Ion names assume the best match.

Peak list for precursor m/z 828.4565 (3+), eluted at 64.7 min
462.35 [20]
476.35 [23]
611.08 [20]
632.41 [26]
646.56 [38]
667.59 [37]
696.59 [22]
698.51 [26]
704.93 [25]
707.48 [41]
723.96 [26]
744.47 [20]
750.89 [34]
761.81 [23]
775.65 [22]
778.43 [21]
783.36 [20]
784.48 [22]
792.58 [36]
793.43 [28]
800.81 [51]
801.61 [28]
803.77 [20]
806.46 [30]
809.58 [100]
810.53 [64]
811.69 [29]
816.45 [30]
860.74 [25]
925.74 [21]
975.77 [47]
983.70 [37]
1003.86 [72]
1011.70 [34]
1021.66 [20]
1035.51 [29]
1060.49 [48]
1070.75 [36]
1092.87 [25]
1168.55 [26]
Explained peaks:
- 462.35: y4+
- 646.56: y6+
- 698.51: b13++ or y13-H2O++
- 707.48: y13++
- 750.89: y14++
- 800.81: y15++
- 803.77: b15-H2O++
- 860.74: y8+
- 975.77: y9+
- 983.70: b9+
- 1011.70: b19++
- 1070.75: b10+
- 1092.87: y20++
Best hit: AEVVDLRTVSPLDIDTIIASVEK - 90%
Modifications: none
Chemical formula: C109H187N27O38
Intensity explained: 33%
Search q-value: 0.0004
Protein match: Pyruvate dehydrogenase E1 component subunit beta (pdhB, P21882)
Residues: 231-253
Protein's organism: Bacillus subtilis
Neutral mass: 2482.348 Da
Termini: one end was not made by the enzyme
Order not fixed by the main ion series: A1-V3, V4-T8, P11-I14, T16-I17, I18-A19, S20-K23

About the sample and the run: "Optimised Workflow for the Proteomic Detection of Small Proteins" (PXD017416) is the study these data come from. This sample is of Bacillus subtilis subsp. subtilis str. 168 origin. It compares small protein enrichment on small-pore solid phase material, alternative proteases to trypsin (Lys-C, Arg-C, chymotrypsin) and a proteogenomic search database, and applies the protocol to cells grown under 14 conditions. Sample details: strain: 168 trp+; material: cells (intracellular proteins); extract: Lys-C digest; method: LTQ Orbitrap Elite, CID. Digestion was done with trypsin. Fragmentation method: CID. MS2 resolution: low (0.5 m/z tolerance).